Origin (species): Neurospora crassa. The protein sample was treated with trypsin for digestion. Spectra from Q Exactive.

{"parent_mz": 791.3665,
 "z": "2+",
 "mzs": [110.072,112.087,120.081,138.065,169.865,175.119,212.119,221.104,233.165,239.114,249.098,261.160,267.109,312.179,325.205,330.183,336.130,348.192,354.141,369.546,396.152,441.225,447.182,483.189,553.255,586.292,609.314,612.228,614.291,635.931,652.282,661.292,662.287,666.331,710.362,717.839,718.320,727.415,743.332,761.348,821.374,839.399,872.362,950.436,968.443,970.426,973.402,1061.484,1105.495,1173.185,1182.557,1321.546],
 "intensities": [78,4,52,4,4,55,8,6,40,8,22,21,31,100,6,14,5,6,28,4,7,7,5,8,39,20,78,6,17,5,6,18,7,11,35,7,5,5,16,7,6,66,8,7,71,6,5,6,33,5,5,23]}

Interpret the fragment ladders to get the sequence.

Converting the precursor at m/z 791.3665 (2+) to neutral mass gives 1580.718 Da.

y-ion series, C-terminus onward, starting at 19.018 (water plus a proton):
y1 175.119: +156.101 = R
y2 312.179: +137.060 = H
y3 441.225: +129.046 = E
y5 609.314: +168.089 = a gap (could be A + P, in either order)
y6 710.362: +101.048 = T
y7 839.399: +129.037 = E
y8 968.443: +129.044 = E
y9 1105.495: +137.052 = H
Difference between MH+ and the last y ion: 476.23 = an unassigned stretch

b ions read from the N-terminal end; the starting point is a proton (1.007):
b2 261.160: +260.153 = a gap (could be F + L/I, in either order)
b3 348.192: +87.032 = S
b5 614.291: +266.099 = a gap (could be E + H, in either order)
b6 743.332: +129.041 = E
b7 872.362: +129.030 = E

Joining the ladders at b 348.192 and y 1105.495: 129.05 = E

That gives [260.153]SEHEET[168.089]EHR; these steps do not settle the rest.

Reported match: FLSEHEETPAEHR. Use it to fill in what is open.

- FL: calculated 260.152, observed 260.153
- PA: calculated 168.090, observed 168.089
Calculated mass 1580.722 Da; observed 1580.718 Da.

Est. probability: 99%
Fragment ions: [(110.07, "imm. H"), (112.09, "imm. R-NH3"), (120.08, "imm. F"), (175.12, "y1"), (233.17, "a2"), (239.11, "EH-CO internal"), (249.10, "EH-H2O internal"), (261.16, "b2"), (267.11, "EH internal"), (312.18, "y2"), (330.18, "b3-H2O"), (336.13, "SEH-H2O internal"), (348.19, "b3"), (354.14, "SEH internal"), (396.15, "EHE internal"), (441.23, "y3"), (553.26, "y9++"), (609.31, "y5"), (614.29, "b5"), (652.28, "y11-H2O++"), (661.29, "y11++"), (710.36, "y6"), (717.84, "y12++"), (743.33, "b6"), (821.37, "y7-H2O"), (839.40, "y7"), (872.36, "b7"), (950.44, "y8-H2O"), (968.44, "y8"), (1105.50, "y9")]